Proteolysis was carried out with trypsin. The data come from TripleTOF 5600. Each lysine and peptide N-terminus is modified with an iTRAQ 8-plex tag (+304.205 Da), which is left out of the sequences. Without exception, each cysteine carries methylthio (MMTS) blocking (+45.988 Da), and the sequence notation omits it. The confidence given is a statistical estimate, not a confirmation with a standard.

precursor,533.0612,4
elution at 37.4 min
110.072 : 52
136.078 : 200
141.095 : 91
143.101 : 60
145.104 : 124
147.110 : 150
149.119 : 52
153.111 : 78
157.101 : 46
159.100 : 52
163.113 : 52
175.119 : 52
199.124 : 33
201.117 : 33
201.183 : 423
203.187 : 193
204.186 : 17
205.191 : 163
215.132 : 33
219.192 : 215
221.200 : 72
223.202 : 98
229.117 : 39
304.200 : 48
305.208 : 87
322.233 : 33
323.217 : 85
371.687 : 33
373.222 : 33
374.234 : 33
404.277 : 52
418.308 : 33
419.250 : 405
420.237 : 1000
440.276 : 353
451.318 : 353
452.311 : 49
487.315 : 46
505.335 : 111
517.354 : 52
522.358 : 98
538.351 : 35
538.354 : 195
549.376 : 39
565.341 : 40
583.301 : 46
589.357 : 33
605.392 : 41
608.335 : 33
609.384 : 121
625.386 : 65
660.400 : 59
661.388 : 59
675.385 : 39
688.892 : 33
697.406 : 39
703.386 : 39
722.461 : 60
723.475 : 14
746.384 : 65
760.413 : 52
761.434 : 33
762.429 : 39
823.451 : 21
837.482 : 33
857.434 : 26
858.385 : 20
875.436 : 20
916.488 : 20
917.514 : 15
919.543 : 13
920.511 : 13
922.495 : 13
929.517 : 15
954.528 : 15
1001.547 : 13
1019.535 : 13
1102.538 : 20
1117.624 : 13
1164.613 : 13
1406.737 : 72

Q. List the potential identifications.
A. {"DVKPDEDLASK": 0.99}

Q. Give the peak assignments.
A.
451.318 y_1
538.351 y_2
609.384 y_3
722.461 y_4
837.482 y_5
419.250 y_5^2
420.237 b_1
305.208 intact tag

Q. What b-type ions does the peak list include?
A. b1.

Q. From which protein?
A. SRC kinase signaling inhibitor 1 (SRCIN1, Q9C0H9), residues 373 to 383.

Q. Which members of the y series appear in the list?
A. y1, y2, y3, y4 and y5.

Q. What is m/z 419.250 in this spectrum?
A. Peak m/z 419.250 -> y_5^2: the last 5 residues (DLASK), charge 2+.